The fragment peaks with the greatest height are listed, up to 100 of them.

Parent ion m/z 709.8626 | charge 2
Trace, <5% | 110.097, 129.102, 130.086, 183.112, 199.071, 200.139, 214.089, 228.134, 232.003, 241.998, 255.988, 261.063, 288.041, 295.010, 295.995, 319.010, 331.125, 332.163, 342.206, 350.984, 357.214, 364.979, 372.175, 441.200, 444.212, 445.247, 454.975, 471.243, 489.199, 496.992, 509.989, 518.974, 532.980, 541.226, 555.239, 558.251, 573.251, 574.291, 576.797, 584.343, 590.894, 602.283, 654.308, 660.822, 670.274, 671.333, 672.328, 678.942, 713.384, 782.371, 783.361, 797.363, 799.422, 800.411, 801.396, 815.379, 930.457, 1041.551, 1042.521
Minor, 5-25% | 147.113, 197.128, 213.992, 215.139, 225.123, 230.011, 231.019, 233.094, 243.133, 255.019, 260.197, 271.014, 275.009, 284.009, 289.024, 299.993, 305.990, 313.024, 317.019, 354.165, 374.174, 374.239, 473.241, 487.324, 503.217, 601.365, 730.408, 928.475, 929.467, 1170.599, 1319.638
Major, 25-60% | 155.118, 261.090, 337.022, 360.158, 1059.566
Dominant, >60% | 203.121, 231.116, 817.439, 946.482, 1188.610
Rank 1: VMELESENLNLK 0.99
Mods: none
Chemical formula: C60H103N15O22S
Precursor error: -1.2 ppm
Explained intensity: 71%
Bond coverage: 11 of 11
Precursor neutral mass: 1417.711 Da
Stretches of unproven order: none
Ion assignments: 129.10 y1-H2O, 130.09 y1-NH3, 147.11 y1, 200.14 internal-NL-CO, 203.12 a2, 215.14 internal-EL-CO, 225.12 internal-EL-H2O, 228.13 internal-NL, 231.12 b2, 233.09 internal-ME-CO, 243.13 internal-EL, 260.20 y2, 261.09 internal-ME, 331.13 internal-SEN, 332.16 a3, 354.17 internal-ELE-H2O, 357.21 y3-NH3, 360.16 b3, 372.18 internal-ELE, 374.17 internal-MEL, 374.24 y3, 445.25 a4, 473.24 b4, 487.32 y4, 503.22 internal-MELE, 574.29 a5, 584.34 y5-NH3, 601.37 y5, 602.28 b5, 713.38 y6-NH3, 730.41 y6, 799.42 y7-H2O, 800.41 y7-NH3, 817.44 y7, 928.48 y8-H2O, 946.48 y8, 1041.55 y9-H2O, 1059.57 y9, 1170.60 y10-H2O, 1188.61 y10, 1319.64 y11

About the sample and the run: Species sampled: Homo sapiens. The protease here was trypsin. Fragmentation by HCD.